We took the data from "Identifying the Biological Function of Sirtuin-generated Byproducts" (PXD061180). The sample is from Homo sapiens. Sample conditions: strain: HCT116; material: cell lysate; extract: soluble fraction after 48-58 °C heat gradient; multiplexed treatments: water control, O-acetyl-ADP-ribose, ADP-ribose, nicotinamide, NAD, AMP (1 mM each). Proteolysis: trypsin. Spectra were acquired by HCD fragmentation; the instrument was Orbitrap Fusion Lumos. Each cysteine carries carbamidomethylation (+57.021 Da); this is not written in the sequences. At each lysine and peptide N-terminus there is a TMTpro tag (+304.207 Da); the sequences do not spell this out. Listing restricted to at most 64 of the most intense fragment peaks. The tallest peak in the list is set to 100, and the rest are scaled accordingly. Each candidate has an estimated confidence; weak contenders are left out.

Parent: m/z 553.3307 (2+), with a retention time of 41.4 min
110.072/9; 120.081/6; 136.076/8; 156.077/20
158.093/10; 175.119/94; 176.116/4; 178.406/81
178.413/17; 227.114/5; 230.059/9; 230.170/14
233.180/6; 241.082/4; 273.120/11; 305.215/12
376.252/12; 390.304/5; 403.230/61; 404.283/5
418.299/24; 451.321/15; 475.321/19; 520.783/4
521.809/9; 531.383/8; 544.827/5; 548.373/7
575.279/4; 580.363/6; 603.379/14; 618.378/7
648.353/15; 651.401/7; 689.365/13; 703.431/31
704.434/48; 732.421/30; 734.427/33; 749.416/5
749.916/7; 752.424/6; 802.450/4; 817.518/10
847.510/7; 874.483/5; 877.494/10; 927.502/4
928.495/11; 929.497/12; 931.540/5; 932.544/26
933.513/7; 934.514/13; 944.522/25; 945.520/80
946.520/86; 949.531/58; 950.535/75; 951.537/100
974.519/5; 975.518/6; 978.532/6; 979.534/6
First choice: LLGDLDR (confidence 40%); ILGDIDR (confidence 40%)
Matched peaks (best match): 175.119 = y1, 403.230 = y3, 575.279 = y5, 418.299 = b1, 531.383 = b2, 703.431 = b4, 931.540 = b6, 158.093 = y1-17, 273.120 = y2-17, 390.304 = a1, 305.215 = tag ion